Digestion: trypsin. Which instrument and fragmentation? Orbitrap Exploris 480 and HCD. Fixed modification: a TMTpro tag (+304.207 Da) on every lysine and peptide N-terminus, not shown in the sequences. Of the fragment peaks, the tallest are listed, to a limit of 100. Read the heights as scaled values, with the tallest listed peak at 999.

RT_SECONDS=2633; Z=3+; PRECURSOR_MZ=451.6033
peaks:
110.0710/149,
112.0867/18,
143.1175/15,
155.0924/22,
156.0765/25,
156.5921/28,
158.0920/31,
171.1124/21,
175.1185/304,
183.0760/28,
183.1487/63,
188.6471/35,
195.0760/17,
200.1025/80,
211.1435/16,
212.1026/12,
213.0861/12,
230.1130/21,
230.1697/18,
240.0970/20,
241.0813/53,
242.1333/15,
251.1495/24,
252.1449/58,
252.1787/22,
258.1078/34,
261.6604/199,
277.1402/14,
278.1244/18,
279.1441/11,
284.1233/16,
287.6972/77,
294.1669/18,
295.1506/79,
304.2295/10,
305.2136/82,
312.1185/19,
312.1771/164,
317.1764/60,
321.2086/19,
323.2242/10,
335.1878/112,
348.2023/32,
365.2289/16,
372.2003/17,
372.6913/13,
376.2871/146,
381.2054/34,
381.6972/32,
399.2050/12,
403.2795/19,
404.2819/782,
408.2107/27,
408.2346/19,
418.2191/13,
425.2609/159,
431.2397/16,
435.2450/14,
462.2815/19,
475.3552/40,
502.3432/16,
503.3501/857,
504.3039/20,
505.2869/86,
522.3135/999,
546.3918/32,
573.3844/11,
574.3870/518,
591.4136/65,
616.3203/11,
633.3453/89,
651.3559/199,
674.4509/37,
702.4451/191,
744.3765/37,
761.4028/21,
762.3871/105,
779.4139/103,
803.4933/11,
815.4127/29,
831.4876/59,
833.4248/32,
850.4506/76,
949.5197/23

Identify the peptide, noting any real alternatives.
VVAQEPLHR
ID confidence: very strong, 99%

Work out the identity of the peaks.
175.12 (y1) | 312.18 (y2) | 156.59 (y2(2+)) | 425.26 (y3) | 522.31 (y4) | 261.66 (y4(2+)) | 651.36 (y5) | 779.41 (y6) | 850.45 (y7) | 949.52 (y8) | 404.28 (b1) | 503.35 (b2) | 574.39 (b3) | 702.45 (b4) | 831.49 (b5) | 158.09 (y1-NH3) | 294.17 (y2-H2O) | 295.15 (y2-NH3) | 408.23 (y3-NH3) | 504.30 (y4-H2O) | 505.29 (y4-NH3) | 633.35 (y5-H2O) | 317.18 (y5-H2O(2+)) | 761.40 (y6-H2O) | 762.39 (y6-NH3) | 381.21 (y6-H2O(2+)) | 381.70 (y6-NH3(2+)) | 833.42 (y7-NH3) | 376.29 (a1) | 475.36 (a2) | 546.39 (a3) | 674.45 (a4) | 803.49 (a5) | 143.12 (internal VA-CO) | 171.11 (internal VA) | 183.15 (internal PL-CO) | 200.10 (internal AQ) | 211.14 (internal PL) | 230.11 (internal QE-CO) | 240.10 (internal QE-H2O) | 251.15 (internal LH) | 258.11 (internal QE) | 348.20 (internal PLH) | 110.07 (immonium H) | 112.09 (immonium R-NH3) | 305.21 (whole tag)

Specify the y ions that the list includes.
y1, y2, y3, y4, y5, y6, y7 and y8.

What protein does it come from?
116 kDa U5 small nuclear ribonucleoprotein component (EFTUD2, Q15029), residues 795 to 803.

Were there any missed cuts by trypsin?
Zero missed sites.